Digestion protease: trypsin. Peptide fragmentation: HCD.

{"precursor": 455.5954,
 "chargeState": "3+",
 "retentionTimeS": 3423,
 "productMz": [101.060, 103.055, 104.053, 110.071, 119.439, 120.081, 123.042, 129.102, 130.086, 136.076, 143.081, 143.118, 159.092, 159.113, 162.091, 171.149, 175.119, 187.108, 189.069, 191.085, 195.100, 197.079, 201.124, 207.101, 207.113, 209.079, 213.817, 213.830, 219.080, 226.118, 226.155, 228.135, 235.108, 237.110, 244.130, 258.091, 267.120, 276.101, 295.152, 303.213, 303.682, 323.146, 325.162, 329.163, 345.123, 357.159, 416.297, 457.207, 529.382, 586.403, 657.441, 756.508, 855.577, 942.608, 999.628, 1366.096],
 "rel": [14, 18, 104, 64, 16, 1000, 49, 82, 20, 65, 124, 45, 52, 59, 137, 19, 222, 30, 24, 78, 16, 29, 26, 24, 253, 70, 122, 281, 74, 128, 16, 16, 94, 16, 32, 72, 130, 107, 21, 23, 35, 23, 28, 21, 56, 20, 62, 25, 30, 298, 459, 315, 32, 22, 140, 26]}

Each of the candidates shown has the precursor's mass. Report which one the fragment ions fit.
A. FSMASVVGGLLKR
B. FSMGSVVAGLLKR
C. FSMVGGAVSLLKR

Choice B (FSMGSVVAGLLKR). Count of matched b and y ions: 7 for A, 11 for B and 6 for C.

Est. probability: 0.99
Fragment matches: 104.053 (imm(M)) | 120.081 (imm(F)) | 159.113 (int SV-28) | 175.119 (y1) | 187.108 (int SV) | 189.069 (int MG) | 191.085 (int SM-28) | 207.113 (a2) | 219.080 (int SM) | 226.118 (int GSV-18) | 228.135 (int VAG) | 235.108 (b2) | 244.130 (int GSV) | 258.091 (int SMG-18) | 276.101 (int SMG) | 303.213 (y2) | 416.297 (y3) | 529.382 (y4) | 586.403 (y5) | 657.441 (y6) | 756.508 (y7) | 855.577 (y8) | 942.608 (y9) | 999.628 (y10)